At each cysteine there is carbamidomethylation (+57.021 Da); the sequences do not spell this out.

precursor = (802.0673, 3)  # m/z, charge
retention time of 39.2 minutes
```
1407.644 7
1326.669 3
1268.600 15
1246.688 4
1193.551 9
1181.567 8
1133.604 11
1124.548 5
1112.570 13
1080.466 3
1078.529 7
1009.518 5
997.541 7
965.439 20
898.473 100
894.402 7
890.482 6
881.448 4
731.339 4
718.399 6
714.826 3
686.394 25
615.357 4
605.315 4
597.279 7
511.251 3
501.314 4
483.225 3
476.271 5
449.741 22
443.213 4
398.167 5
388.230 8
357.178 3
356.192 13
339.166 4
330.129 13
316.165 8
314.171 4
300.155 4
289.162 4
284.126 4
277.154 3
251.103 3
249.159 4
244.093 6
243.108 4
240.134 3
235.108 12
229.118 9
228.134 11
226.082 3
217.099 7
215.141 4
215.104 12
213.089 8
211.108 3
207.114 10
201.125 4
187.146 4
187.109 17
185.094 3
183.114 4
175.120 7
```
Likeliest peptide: INEKMDYAIDVDVPDANIVNR (secure, 99%)
Chemical formula: C103H166N28O36S; Monoisotopic mass: 2403.1740 Da; Share of listed intensity explained: 75%; Backbone bonds with an ion: 16 of 20; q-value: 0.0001; Protein match: Adenylate kinase (adk, C7GCY3); Residues: 103-123; Organism: Roseburia intestinalis; Neutral mass: 2403.180 Da
Interpreted peaks: 175.120 -> y1, 289.162 -> y2, 388.230 -> y3, 501.314 -> y4, 615.357 -> y5, 686.394 -> y6, 898.473 -> y8, 449.741 -> y8(2+), 997.541 -> y9, 1112.570 -> y10, 1326.669 -> y12, 228.134 -> b2, 357.178 -> b3, 731.339 -> b6, 894.402 -> b7, 965.439 -> b8, 483.225 -> b8(2+), 1078.529 -> b9, 1193.551 -> b10, 597.279 -> b10(2+), 1407.644 -> b12, 881.448 -> y8-NH3, 211.108 -> b2-NH3, 339.166 -> b3-H2O, 185.094 -> internal-PD-CO, 187.109 -> internal-DV-CO, 201.125 -> internal-ID-CO, 207.114 -> internal-YA-CO, 213.089 -> internal-PD, 215.104 -> internal-DV, 226.082 -> internal-NE-H2O, 229.118 -> internal-ID, 235.108 -> internal-YA, 244.093 -> internal-NE, 284.126 -> internal-PDA, 300.155 -> internal-AID, 314.171 -> internal-VDV, 330.129 -> internal-DVD, 398.167 -> internal-PDAN, 443.213 -> internal-IDVD, 511.251 -> internal-PDANI
Looks chimeric with: LNQIGSVSETLEAIK (2+), giving 356.192 -> b3, 890.482 -> y8, 1133.604 -> y11, 1246.688 -> y12

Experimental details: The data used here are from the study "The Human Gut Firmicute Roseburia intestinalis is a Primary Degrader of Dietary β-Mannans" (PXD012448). Species of origin: Roseburia intestinalis L1-82. Sample conditions: strain: L1-82; genome: PRJNA30005; medium: YCFA with 0.5% glucose; time: mid-exponential phase. The proteins underwent trypsin digestion. The instrument in this experiment was Q Exactive; ions were fragmented by HCD.